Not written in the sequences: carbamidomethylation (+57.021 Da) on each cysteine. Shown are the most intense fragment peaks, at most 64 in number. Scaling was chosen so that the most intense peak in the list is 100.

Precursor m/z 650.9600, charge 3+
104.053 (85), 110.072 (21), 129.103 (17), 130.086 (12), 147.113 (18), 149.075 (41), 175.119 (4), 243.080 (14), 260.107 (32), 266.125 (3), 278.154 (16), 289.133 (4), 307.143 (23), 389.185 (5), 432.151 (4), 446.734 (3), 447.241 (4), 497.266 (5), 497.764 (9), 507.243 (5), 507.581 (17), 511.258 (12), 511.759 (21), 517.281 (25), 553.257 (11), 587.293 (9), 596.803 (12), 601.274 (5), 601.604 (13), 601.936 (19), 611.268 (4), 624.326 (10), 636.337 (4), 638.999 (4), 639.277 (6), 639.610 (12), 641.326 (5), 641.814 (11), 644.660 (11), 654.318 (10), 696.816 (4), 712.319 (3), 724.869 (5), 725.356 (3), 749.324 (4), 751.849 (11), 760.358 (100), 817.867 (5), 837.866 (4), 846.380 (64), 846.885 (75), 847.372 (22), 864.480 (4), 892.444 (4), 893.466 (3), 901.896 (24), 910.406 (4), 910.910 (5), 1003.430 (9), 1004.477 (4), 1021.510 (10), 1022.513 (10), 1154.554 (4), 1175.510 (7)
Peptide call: MQGDPDDTSHRGHPLCK
Assignment confidence: high
Modifications: only the fixed ones
Molecular formula: C78H123N27O28S2
Theoretical neutral mass: 1949.8472 Da
Explained intensity: 61%
Bond coverage: 9 of 16
Source protein: E3 ubiquitin-protein ligase ZNF598 (ZNF598, Q86UK7)
Measured neutral mass: 1949.858 Da
Labelled peaks: 104.05: imm. M; 110.07: imm. H; 129.10: y1-18; 130.09: y1-17; 147.11: y1; 243.08: b2-17; 260.11: b2; 289.13: a3; 307.14: y2; 432.15: b4; 517.28: y4; 596.80: y10^2+; 654.32: y11^2+; 751.85: y13-17^2+; 760.36: y13^2+; 817.87: y14^2+; 837.87: y15-17^2+; 846.38: y15^2+; 846.89: y15^2+ isotope; 901.90: y16-17^2+; 910.41: y16^2+; 910.91: y16^2+ isotope

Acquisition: Source species: Homo sapiens. Sample details: material: cells; extract: HLA class I bound peptides (immunoprecipitation); fraction: SCX fraction 3. Fragmentation = HCD.